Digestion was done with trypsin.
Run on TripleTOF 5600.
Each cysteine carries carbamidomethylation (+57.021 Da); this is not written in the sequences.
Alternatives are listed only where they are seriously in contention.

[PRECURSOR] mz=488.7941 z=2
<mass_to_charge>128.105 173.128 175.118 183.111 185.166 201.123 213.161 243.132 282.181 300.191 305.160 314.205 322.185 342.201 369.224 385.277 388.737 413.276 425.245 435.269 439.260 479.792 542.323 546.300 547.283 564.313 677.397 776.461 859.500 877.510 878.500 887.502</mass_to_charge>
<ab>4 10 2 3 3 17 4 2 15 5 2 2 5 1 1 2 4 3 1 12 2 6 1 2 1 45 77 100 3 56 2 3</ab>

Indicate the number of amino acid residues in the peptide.
The peptide is 8 residues long.

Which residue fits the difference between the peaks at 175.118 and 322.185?
The residue matching the gap of 147.067 is phenylalanine (F), residue mass 147.068.

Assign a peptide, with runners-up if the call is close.
VTVLELFR, 99%

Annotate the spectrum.
a2 at 173.128; y1 at 175.118; b2-H2O at 183.111; internal VL-CO at 185.166; b2 at 201.123; internal VL at 213.161; internal LE at 243.132; b3-H2O at 282.181; b3 at 300.191; y2-NH3 at 305.160; internal TVL at 314.205; y2 at 322.185; internal VLE at 342.201; a4 at 385.277; y6++ at 388.737; b4 at 413.276; y3 at 435.269; y7++ at 439.260; parent-H2O++ at 479.792; b5 at 542.323; y4-H2O at 546.300; y4-NH3 at 547.283; y4 at 564.313; y5 at 677.397; y6 at 776.461; y7-H2O at 859.500; y7 at 877.510

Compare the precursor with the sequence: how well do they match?
The m/z should be 488.7949 in theory, so the error is -1.7 ppm.

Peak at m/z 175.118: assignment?
The peak at m/z 175.118 belongs to y1, i.e. the last residue (R), charge 1+.

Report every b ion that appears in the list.
b2, b3, b4 and b5.

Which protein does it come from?
Solute carrier family 2, facilitated glucose transporter member 3 (SLC2A3, O62787), residues 255 to 262.